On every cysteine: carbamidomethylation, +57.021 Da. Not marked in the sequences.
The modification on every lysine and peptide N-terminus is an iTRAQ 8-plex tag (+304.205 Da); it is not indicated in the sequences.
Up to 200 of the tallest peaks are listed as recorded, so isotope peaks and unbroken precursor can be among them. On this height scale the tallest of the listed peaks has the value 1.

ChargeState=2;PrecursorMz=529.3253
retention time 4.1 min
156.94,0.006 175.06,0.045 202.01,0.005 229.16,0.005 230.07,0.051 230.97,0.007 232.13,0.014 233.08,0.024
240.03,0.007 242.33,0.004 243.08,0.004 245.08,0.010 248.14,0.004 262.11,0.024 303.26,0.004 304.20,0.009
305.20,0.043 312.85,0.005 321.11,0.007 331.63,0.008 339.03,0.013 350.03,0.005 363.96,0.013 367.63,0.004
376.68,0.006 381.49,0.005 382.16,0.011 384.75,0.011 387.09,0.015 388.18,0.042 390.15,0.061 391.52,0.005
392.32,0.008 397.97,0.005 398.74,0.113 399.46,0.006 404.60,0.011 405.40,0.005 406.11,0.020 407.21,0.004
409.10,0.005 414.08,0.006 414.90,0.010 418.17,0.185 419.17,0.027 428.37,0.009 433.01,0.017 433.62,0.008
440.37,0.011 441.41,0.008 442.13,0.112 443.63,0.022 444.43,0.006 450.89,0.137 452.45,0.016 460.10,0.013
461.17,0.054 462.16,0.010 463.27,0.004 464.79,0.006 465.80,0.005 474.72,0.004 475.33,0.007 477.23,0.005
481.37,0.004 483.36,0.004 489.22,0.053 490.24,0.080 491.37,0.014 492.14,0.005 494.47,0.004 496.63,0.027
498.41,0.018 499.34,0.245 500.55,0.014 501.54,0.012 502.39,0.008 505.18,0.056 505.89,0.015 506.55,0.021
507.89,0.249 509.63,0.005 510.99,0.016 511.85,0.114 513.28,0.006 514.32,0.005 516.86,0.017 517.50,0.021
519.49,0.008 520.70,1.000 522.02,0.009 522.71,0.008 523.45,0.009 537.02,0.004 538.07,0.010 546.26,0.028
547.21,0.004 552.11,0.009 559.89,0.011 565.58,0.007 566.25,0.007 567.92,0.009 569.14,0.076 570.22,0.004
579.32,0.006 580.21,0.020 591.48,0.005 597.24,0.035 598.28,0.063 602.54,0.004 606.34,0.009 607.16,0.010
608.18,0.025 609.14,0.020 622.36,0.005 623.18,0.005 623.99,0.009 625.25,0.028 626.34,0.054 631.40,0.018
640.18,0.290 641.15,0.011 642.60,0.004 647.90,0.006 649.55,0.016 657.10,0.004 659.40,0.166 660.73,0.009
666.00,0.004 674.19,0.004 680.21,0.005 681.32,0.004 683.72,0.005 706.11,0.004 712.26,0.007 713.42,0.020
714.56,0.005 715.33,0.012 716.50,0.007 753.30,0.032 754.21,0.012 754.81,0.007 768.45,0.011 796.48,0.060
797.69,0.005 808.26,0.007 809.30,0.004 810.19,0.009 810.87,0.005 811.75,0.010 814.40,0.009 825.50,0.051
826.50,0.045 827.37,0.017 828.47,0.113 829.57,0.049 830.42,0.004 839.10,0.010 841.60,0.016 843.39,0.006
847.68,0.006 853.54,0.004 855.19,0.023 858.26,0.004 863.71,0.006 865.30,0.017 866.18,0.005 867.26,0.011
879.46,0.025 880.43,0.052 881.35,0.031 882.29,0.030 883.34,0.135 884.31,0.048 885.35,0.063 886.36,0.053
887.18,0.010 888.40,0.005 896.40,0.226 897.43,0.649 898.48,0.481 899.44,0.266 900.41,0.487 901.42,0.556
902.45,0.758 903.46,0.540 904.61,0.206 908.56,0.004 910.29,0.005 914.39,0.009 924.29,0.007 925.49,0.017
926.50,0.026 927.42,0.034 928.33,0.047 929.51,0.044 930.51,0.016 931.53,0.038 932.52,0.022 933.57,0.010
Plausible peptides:
1. IAGIHSR (prob. 0.90)
2. LAGIHSR (prob. 0.05)
Modifications: only the fixed ones
Chemical formula: C39[13C]7H80N15[15N]O12
Matched intensity: 15%
Bonds covered: 6 of 6
Neutral mass: 1056.636 Da
Ion assignments, assuming the first:
175.06 y1
262.11 y2
390.15 a1
398.74 b5++
418.17 b1
419.17 b1 13C
442.13 b6++
461.17 a2
489.22 b2
546.26 b3
547.21 b3 13C
569.14 y5
570.22 y5 13C
640.18 y6
641.15 y6 13C
659.40 b4
796.48 b5
883.34 b6
884.31 b6 13C

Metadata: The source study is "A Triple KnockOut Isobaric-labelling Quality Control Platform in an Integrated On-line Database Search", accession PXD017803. Source species: Saccharomyces cerevisiae. Protease: trypsin. Fragmented using CID. Fragment tolerance: 0.5 m/z.